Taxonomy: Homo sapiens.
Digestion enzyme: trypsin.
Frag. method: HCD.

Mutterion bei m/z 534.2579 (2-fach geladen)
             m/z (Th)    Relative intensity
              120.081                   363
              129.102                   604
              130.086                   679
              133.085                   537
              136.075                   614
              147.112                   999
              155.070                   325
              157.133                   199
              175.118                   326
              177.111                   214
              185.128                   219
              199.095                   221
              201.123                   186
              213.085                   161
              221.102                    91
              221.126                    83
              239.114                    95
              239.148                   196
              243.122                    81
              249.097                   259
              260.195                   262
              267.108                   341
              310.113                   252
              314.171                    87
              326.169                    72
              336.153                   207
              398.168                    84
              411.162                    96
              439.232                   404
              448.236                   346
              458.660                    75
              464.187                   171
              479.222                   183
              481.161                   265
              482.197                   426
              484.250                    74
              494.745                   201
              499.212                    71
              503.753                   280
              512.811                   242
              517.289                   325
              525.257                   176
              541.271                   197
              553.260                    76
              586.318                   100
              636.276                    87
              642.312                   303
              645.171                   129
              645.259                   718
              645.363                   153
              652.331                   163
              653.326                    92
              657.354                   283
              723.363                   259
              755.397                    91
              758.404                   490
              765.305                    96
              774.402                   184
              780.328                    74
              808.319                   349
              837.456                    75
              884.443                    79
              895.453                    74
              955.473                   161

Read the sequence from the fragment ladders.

Precursor m/z = 534.2579, charge = 2+, neutral mass = 1066.501 Da.

Stepping through the y ions from the C-terminus, beginning from water plus a proton (19.018):
y1 147.112: +128.094 = K
y2 260.195: +113.083 = L/I
y4 586.318: +326.123 = perhaps Y + Y
y5 657.354: +71.036 = A
y6 758.404: +101.050 = T
y7 895.453: +137.049 = H
Last y ion to MH+: 172.06 = a mass that would fit D + G

The b-ion series, read from the N-terminus, with a start of 1.007 (one proton):
b ion 310.113: +309.106 = a gap of unknown composition
b ion 411.162: +101.049 = T
b ion 482.197: +71.035 = A
b ion 645.259: +163.062 = Y
b ion 808.319: +163.060 = Y
How far from the last b ion to MH+ minus water? 241.18 = a mass that would fit K + L/I

These steps get as far as <172.06>HTAYYLK, leaving the gaps open. L stands for leucine or isoleucine, which have the same mass.

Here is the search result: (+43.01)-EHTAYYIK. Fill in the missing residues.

(+43.01)-E weighs 172.048, for the gap of 172.06.
Its calculated mass is 1066.508 Da, and the precursor gives 1066.501.

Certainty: 99%
Fragment annotation: y(1) 147.112, b(5) 645.259, y(1)-NH3 130.086, imm(Y) 136.075, y(1)-H2O 129.102, y(6) 758.404, b(4) 482.197, y(7)-H2O 2+ 439.232, b(6) 808.319, y(7) 2+ 448.236, y(5) 657.354, y(2) 260.195, b(2) 310.113, TAY internal 336.153, precursor-H2O 2+ 525.257, b(4)-H2O 464.187, y(4) 586.318, b(3) 411.162, HT internal 239.114, HT-H2O internal 221.102, AYY internal 398.168, a(6) 780.328, y(7) 895.453, TAYY internal 499.212